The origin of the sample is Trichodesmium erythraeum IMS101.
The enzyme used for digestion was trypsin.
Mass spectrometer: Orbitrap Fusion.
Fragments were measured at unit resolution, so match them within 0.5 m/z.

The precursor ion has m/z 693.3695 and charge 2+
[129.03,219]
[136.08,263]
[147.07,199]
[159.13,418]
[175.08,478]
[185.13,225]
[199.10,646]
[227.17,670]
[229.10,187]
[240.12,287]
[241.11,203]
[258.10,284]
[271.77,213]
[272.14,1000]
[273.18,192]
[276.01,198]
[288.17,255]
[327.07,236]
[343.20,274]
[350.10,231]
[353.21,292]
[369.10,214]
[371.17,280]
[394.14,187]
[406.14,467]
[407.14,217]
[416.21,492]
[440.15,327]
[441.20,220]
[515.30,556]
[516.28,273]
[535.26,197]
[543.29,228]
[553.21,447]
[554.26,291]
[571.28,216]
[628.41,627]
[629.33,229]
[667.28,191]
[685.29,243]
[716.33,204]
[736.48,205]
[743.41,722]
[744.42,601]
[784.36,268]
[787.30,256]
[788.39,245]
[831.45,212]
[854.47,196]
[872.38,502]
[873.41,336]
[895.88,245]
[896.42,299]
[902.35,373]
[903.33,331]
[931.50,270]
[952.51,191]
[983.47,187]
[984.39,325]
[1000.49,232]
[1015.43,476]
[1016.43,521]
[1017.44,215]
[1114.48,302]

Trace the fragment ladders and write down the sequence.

Precursor m/z = 693.3695, charge = 2+, neutral mass = 1384.724 Da.

y ions: C-terminus first, starting mass water plus a proton (19.018):
y1 147.07: +128.05 = K/Q
y? 406.14: +259.07 = maybe C(+57.02) + V, or K/Q + M; order not shown
y? 553.21: +147.07 = F
y? 716.33: +163.12 = Y
y? 787.30: +70.97 = A
y? 902.35: +115.05 = D
y? 1015.43: +113.08 = L/I
y? 1114.48: +99.05 = V
From the last y ion to the whole peptide (MH+): 271.25 = maybe D + R; order not shown

b series, read from the N-terminus, beginning at a proton (1.007):
b2 159.13: +158.12 = maybe A + S, or G + T; order not shown
b3 272.14: +113.01 = L/I
b4 371.17: +99.03 = V

What the steps support is [158.12 Da]LVLDAYF[259.07 Da](K/Q); they leave the rest open. Mass does not tell L from I, so L stands for either.

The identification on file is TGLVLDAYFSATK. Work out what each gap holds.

158.12: TG, 158.069 by calculation
259.07: SAT, 259.117 by calculation
Peptide mass: 1384.724 Da (calculated).

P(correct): 99%
Ions assigned:
* 129.03 = y1-H2O
* 136.08 = imm Y
* 147.07 = y1
* 159.13 = b2
* 272.14 = b3
* 343.20 = a4
* 353.21 = b4-H2O
* 371.17 = b4
* 394.14 = y7++
* 406.14 = y4
* 535.26 = y5-H2O
* 553.21 = y5
* 571.28 = a6
* 716.33 = y6
* 787.30 = y7
* 902.35 = y8
* 1015.43 = y9
* 1114.48 = y10